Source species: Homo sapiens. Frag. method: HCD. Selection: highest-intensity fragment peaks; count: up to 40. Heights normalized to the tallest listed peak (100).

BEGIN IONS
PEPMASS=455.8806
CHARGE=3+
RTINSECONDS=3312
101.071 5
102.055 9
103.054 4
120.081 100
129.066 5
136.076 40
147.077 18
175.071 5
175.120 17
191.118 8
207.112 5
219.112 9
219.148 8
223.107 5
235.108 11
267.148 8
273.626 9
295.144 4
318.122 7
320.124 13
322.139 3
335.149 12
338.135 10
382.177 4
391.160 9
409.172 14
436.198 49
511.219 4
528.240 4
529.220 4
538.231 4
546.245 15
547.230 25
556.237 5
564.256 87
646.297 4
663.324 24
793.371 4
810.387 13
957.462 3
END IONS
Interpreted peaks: 175.120 (y1 +R); 335.149 (y2 +C(+57.02)); 436.198 (y3 +T); 564.256 (y4 +Q); 663.324 (y5 +V); 810.387 (y6 +F); 957.462 (y7 +F); 175.071 (b2 +SS); 338.135 (b3 +Y); 409.172 (b4 +A); 556.237 (b5 +F); 318.122 (y2-NH3); 546.245 (y4-H2O); 547.230 (y4-NH3); 273.626 (y4-H2O++); 646.297 (y5-NH3); 793.371 (y6-NH3); 320.124 (b3-H2O); 391.160 (b4-H2O); 538.231 (b5-H2O); 147.077 (a2); 191.118 (AF-CO internal); 207.112 (YA-CO internal); 219.112 (AF internal); 235.108 (YA internal); 267.148 (FF-CO internal); 295.144 (FF internal); 322.139 (SYA internal); 382.177 (YAF internal); 101.071 (imm(Q)); 120.081 (imm(F)); 136.076 (imm(Y))
Ranking:
#1 SSYAFFVQTC(+57.02)R: high, 99%
Modified residues: carbamidomethylation on C10; Formula: C61H88N16O18S; Calculated monoisotopic mass: 1364.6183 Da; Explained intensity: 93%; Observed mass: 1364.620 Da